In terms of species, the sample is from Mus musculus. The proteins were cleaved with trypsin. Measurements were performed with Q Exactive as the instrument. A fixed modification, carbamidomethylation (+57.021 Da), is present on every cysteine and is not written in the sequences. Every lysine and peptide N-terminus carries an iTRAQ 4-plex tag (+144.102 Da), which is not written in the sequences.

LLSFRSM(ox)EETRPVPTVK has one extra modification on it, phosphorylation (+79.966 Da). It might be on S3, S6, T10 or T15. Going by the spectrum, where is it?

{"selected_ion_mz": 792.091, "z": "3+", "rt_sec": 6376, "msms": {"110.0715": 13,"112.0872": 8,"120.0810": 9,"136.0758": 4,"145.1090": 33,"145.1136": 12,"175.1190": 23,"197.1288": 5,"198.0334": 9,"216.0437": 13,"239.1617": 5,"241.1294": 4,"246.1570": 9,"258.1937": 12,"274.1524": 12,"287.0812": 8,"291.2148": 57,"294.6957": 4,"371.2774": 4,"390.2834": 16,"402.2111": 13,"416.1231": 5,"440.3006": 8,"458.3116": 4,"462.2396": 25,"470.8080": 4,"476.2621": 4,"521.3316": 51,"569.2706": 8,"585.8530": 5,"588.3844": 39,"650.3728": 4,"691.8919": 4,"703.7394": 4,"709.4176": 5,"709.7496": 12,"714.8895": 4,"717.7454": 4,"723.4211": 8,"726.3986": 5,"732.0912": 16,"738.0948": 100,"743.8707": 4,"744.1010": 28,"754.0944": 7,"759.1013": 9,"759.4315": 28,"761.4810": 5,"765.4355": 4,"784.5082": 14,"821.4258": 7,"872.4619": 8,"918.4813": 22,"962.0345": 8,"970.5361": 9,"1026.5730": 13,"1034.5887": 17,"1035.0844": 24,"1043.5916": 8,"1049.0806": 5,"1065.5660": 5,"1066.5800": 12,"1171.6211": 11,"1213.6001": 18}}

The modification lies on S6, hence LLSFRS(ph)M(ox)EETRPVPTVK. Supporting ion data: b3 at 458.3116 and b5 at 761.4810. Fit: S6, not S3. Agreement with y8^2 at 521.3316, y9^2 at 585.8530 and y10^2 at 650.3728 is found for S6 but not for T10. What is seen for y8^2 at 521.3316, y4 at 588.3844 and y6 at 784.5082 fits S6 and does not fit T15.

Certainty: 90%
Alternative assignments: LLSFRSM(ox)EET(ph)RPVPTVK, probability 5%
Labelled peaks for the first candidate: imm(R-NH3) at 112.0872; imm(F) at 120.0810; cleaved tag at 145.1090; b1 at 258.1937; y1 at 291.2148; y4^2 at 294.6957; b2 at 371.2774; y2 at 390.2834; b3-H2O at 440.3006; b3 at 458.3116; y7^2 at 470.8080; y8^2 at 521.3316; y9^2 at 585.8530; y4 at 588.3844; y10^2 at 650.3728; y11-H2O^2 at 714.8895; precursor-H3PO4^3 at 759.4315; b5 at 761.4810; y6 at 784.5082